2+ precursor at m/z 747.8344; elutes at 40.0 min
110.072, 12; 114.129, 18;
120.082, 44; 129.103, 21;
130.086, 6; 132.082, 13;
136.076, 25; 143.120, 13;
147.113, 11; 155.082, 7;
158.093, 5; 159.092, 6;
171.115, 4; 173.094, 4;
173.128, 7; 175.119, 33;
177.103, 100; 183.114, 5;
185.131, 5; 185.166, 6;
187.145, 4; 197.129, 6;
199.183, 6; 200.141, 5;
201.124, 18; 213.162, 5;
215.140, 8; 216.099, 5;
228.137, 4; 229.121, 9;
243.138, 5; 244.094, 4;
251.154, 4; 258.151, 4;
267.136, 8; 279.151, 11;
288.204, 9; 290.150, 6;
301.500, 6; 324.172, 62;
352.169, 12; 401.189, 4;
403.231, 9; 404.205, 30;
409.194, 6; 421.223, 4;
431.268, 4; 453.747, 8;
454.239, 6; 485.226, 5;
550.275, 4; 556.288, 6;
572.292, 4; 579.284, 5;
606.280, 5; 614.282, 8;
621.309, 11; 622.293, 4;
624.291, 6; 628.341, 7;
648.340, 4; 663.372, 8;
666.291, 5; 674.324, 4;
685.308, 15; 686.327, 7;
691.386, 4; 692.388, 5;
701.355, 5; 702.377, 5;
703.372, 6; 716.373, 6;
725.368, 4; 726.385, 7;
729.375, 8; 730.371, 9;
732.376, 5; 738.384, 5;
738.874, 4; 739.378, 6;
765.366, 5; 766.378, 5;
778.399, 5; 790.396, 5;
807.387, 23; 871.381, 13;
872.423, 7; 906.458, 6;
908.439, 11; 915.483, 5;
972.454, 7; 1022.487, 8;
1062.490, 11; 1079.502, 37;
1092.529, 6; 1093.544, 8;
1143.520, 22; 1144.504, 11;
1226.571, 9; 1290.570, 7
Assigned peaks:
120.082,Imm-F
136.076,Imm-Y
158.093,y1-NH3
159.092,Imm-W
175.119,y1
177.103,a1
324.172,a2
352.169,b2
409.194,b3
421.223,y3-CH4SO
485.226,y3
606.280,b5-H2O
621.309,y5-CH4SO
624.291,b5
685.308,y5
807.387,y6-CH4SO
871.381,y6
908.439,y7-CH4SO
972.454,y7
1079.502,y9-CH4SO
1143.520,y9
1226.571,y10-CH4SO
1290.570,y10
Call: [+57.0215]-FFGNTWAEM[+15.9949]YR - 70%
Neutral mass: 1493.654 Da

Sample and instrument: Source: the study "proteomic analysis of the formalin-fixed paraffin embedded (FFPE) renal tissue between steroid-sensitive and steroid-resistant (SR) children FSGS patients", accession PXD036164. Derived from Homo sapiens. Conditions of this sample: material: kidney biopsy, formalin-fixed paraffin-embedded; clinical group: focal segmental glomerulosclerosis (children). The protein sample was treated with trypsin for digestion. Peptides were fragmented with HCD and the spectra were recorded on Q Exactive HF.